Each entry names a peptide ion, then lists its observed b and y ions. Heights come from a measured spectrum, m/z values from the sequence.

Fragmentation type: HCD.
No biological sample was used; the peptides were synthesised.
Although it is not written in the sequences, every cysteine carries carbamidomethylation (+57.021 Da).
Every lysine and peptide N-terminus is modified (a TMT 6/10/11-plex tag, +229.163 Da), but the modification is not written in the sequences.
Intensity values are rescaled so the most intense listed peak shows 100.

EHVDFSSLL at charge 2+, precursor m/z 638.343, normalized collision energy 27
132.102|3 (y1);245.186|24 (y2);332.218|5 (y3);
355.687|24 (b4++);419.250|3 (y4);429.221|51 (b5++);
472.737|59 (b6++);496.272|8 (b2);516.253|100 (b7++);
572.795|24 (b8++);595.340|14 (b3);710.367|16 (b4);
857.435|14 (b5);944.468|14 (b6);1031.500|19 (b7)

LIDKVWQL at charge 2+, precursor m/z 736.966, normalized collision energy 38
132.102|1 (y1);260.160|5 (y2);343.254|74 (b1);
446.240|3 (y3);456.338|29 (b2);464.815|63 (b4++);
514.349|94 (b5++);571.365|100 (b3);607.389|74 (b6++);
671.418|67 (b7++);902.566|29 (y5);928.623|9 (b4);
1017.593|15 (y6);1027.692|9 (b5);1130.677|16 (y7);
1213.771|3 (b6)

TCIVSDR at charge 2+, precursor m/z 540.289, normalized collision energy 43
175.119|100 (y1);290.146|5 (y2);331.218|12 (b1);
377.178|5 (y3);476.246|7 (y4);491.249|37 (b2);
589.330|4 (y5);604.333|22 (b3);703.401|9 (b4);
749.361|6 (y6);790.433|3 (b5);905.460|10 (b6)

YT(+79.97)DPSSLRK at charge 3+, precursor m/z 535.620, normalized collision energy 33
376.276|1 (y1);458.793|100 (y6++);516.306|3 (y7++);
689.274|5 (b3)

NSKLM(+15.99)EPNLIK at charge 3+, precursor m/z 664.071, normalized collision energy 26
344.213|5 (b1);376.276|29 (y1);394.755|7 (b3++);
407.273|16 (y5++);431.245|2 (b2);451.297|12 (b4++);
471.795|2 (y6++);489.360|19 (y2);524.815|19 (b5++);
589.336|100 (b6++);602.444|9 (y3);637.863|7 (b7++);
694.884|16 (b8++);716.487|7 (y4);751.426|21 (b9++);
780.483|3 (y9++);807.968|19 (b10++);813.540|66 (y5);
823.999|7 (y10++);901.587|2 (b4);942.582|7 (y6);
1089.618|2 (y7);1177.665|7 (b6)

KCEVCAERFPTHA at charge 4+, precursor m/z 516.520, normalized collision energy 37
227.114|41 (y2);294.218|9 (b1++);328.162|5 (y3);
364.696|2 (y6++);374.233|9 (b2++);425.214|6 (y4);
438.754|40 (b3++);488.289|27 (b4++);497.932|55 (b8+++);
546.955|24 (b9+++);568.304|25 (b5++);572.283|3 (y5);
579.306|21 (b10+++);603.822|15 (b6++);612.988|100 (b11+++);
668.344|18 (b7++);728.384|3 (y6);746.394|5 (b8++);
819.928|4 (b9++);857.426|2 (y7)

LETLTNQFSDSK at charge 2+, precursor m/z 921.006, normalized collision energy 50
343.254|73 (b1);376.276|14 (y1);463.308|29 (y2);
472.297|100 (b2);573.345|44 (b3);578.335|3 (y3);
665.367|3 (y4);686.429|11 (b4);787.476|3 (b5);
812.435|2 (y5);901.519|2 (b6)

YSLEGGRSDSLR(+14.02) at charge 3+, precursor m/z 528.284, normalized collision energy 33
189.135|33 (y1);302.219|2 (y2);389.251|29 (y3);
393.234|5 (b1);431.230|100 (y8++);480.266|11 (b2);
495.752|2 (y9++);496.772|12 (b7++);504.278|11 (y4);
540.288|1 (b8++);552.294|3 (y10++);591.310|19 (y5);
593.350|21 (b3);595.810|10 (y11++);597.801|45 (b9++);
641.317|19 (b10++);697.859|20 (b11++);722.392|26 (b4);
779.414|3 (b5);836.435|2 (b6)

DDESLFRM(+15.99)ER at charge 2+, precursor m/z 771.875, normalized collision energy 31
175.119|87 (y1);304.162|7 (y2);345.197|52 (b1);
451.197|8 (y3);460.224|66 (b2);477.745|8 (y7++);
542.266|47 (y8++);546.780|5 (b7++);589.267|25 (b3);
599.780|100 (y9++);607.298|5 (y4);676.299|7 (b4);
684.819|32 (b9++);754.366|36 (y5);789.383|6 (b5);
936.451|8 (b6);954.483|11 (y7);1083.525|28 (y8);
1092.552|8 (b7);1198.552|15 (y9);1368.630|30 (b9)

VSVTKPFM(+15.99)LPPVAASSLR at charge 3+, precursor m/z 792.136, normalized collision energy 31
175.119|19 (y1);329.239|22 (b1);416.271|6 (b2);
449.261|31 (y9++);487.326|78 (b5++);515.339|8 (b3);
533.304|3 (y5);604.341|6 (y6);609.387|22 (b7++);
616.387|6 (b4);682.904|39 (b8++);739.446|89 (b9++);
787.973|8 (b10++);800.462|19 (y8);880.010|6 (y14++);
886.033|11 (b12++);897.515|100 (y9);921.552|6 (b13++);
930.534|8 (y15++);957.070|6 (b14++);973.645|8 (b5);
980.069|3 (y16++);1000.586|3 (b15++);1010.599|17 (y10);
1023.585|25 (y17++);1044.102|6 (b16++);1100.644|8 (b17++);
1157.635|6 (y11);1401.756|17 (y13);1477.885|6 (b9)

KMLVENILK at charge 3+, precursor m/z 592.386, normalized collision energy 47
294.218|62 (b1++);358.747|1 (y4++);359.738|100 (b2++);
376.276|91 (y1);416.280|97 (b3++);465.814|40 (b4++);
489.360|69 (y2);530.335|58 (b5++);587.357|40 (b6++);
587.428|18 (b1);602.444|14 (y3);643.899|2 (b7++);
716.487|12 (y4);718.469|22 (b2);831.553|15 (b3);
845.529|10 (y5);930.621|8 (b4);944.598|5 (y6);
1057.682|1 (y7);1059.664|8 (b5);1173.707|11 (b6);
1188.722|1 (y8)

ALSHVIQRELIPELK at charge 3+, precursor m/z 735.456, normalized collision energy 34
301.207|21 (b1);319.695|7 (b4++);358.231|21 (y4++);
369.229|7 (b5++);376.276|49 (y1);414.291|17 (b2);
425.771|3 (b6++);489.360|29 (y2);489.800|6 (b7++);
501.323|8 (b3);567.851|11 (b8++);613.887|3 (y8++);
632.372|18 (b9++);638.382|12 (b4);677.916|4 (y9++);
688.914|37 (b10++);715.455|100 (y4);737.451|17 (b5);
745.456|56 (b11++);783.993|9 (y11++);828.539|10 (y5);
850.535|6 (b6);852.522|8 (y12++);858.504|17 (b13++);
896.038|12 (y13++);915.046|6 (b14++);941.623|3 (y6);
952.580|10 (y14++);1070.666|6 (y7);1489.905|4 (b11)

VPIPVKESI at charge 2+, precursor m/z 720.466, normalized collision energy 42
329.239|100 (b1);426.291|14 (b2);451.281|4 (y6++);
539.375|15 (b3);546.881|1 (b6++);611.402|1 (b7++);
705.434|19 (y4);735.497|2 (b5);804.503|4 (y5);
901.556|59 (y6);1014.640|3 (y7);1111.692|20 (y8)